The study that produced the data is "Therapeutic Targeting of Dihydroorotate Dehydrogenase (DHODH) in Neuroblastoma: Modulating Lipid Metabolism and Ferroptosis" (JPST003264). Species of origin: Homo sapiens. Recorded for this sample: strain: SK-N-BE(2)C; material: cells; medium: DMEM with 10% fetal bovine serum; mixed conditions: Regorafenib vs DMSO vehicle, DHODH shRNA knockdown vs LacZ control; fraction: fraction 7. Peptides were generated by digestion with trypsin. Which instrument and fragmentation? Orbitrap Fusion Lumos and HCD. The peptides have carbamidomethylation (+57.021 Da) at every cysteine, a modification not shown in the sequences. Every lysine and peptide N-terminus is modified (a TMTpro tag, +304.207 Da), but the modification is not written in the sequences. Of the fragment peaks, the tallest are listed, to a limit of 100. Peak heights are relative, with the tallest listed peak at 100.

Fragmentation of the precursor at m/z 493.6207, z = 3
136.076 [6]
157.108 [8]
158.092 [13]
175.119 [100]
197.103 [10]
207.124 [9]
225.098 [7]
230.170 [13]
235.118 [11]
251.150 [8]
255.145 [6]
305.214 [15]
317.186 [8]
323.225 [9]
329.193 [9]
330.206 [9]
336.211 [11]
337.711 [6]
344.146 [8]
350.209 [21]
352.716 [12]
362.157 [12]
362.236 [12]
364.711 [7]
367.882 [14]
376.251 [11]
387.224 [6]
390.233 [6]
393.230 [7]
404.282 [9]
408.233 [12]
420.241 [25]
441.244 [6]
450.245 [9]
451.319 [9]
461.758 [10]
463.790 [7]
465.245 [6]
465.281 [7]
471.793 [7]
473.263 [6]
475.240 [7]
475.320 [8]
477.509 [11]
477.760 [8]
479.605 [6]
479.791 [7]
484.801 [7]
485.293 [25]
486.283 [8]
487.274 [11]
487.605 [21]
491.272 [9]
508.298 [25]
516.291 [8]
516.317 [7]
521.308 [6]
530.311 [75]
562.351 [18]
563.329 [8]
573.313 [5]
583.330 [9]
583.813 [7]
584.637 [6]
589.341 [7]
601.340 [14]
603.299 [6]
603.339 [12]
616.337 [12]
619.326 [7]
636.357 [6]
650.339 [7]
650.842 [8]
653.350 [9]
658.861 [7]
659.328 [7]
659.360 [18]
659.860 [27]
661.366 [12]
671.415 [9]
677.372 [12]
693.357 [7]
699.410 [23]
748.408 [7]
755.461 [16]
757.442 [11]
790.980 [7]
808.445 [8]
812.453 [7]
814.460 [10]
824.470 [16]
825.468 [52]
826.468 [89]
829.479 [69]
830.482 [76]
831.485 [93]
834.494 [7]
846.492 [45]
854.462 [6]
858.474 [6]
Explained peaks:
- y1 +R, 175.119
- y4 +PHV, 508.298
- y5 +Q, 636.357
- y7 +PL, 846.492
- y9++ +GR, 530.311
- b1 +D, 420.241
- b3++ +GR, 317.186
- b6++ +PLQ, 486.283
- b8++ +PH, 603.339
- y1-H2O, 157.108
- y1-NH3, 158.092
- y4-NH3, 491.272
- y5-NH3, 619.326
- b3-NH3, 616.337
- b5-NH3, 826.468
- int(PLQPH), 573.313
- intact tag, 305.214
Best candidate: DGRPLQPHVR
Est. probability: 99%
Calculated mass: 1477.8438 Da; Error: -2.4 ppm; Matched intensity: 30%; Bond coverage: 6 of 9; Source protein: Echinoderm microtubule-associated protein-like 4 (EML4, Q9HC35); Position in protein: 335-344; Species: Homo sapiens; Stretches of unproven order: G2-R3, P4-L5, P7-H8